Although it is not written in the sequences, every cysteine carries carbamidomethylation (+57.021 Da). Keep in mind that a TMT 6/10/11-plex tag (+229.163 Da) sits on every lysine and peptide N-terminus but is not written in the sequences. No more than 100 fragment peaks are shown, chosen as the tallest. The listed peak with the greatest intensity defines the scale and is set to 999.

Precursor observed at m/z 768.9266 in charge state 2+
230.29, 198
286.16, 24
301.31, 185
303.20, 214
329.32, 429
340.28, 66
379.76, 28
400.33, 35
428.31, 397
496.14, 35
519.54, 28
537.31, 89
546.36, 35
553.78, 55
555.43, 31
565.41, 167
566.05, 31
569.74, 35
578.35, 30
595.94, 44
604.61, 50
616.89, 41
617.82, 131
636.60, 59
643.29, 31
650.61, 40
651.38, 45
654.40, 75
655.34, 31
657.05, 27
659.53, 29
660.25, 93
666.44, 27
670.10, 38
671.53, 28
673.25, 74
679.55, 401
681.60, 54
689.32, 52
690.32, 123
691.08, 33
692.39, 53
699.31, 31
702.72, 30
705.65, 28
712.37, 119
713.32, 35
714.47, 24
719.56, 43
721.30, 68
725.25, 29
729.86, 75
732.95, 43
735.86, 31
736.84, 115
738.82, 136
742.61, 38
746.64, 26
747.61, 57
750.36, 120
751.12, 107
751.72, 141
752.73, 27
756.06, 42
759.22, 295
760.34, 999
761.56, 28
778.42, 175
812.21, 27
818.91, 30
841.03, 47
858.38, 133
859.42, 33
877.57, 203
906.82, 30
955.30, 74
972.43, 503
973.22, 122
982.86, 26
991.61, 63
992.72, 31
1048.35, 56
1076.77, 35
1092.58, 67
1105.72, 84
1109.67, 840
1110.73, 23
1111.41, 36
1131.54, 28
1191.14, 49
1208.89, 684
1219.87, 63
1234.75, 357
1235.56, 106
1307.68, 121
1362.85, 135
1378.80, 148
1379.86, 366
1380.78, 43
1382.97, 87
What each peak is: 286.16 [y2-NH3], 301.31 [a1], 303.20 [y2], 329.32 [b1], 400.33 [a2], 428.31 [b2], 537.31 [a3], 546.36 [y4], 565.41 [b3], 617.82 [b9++], 643.29 [y5-NH3], 651.38 [a4], 660.25 [y5], 679.55 [b4], 759.22 [y6], 760.34 [precursor-H2O++], 778.42 [b5], 858.38 [y7], 877.57 [b6], 972.43 [y8], 991.61 [b7], 992.72 [b7 M+1], 1092.58 [y9-NH3], 1105.72 [b8], 1109.67 [y9], 1110.73 [y9 M+1], 1208.89 [y10], 1234.75 [b9], 1235.56 [b9 M+1], 1362.85 [b10]
Ranking: {"VVHNVVNNEQR": "high, 99%"}
Elemental formula: C62[13C]4H110N21[15N]O20
Monoisotopic mass: 1535.8371 Da
Precursor error: +1.0 ppm
Intensity explained: 62%
Bond coverage: 10 of 10
Protein: 77 kDa echinoderm microtubule-associated protein (PAPYR_3191, A0ABQ8UN01)
Position in protein: 106-116
Observed mass: 1535.839 Da
Specificity: one end was not made by the enzyme

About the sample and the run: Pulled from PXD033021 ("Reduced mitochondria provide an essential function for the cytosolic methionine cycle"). Origin (species): Paratrimastix pyriformis. Recorded for this sample: material: cells; tmt channels: differential centrifugation subcellular fractions (LOPIT). The peptides result from digestion with trypsin. Instrument used: Orbitrap Fusion. Fragmentation used: CID. Expect fragment mass errors of up to 0.5 m/z.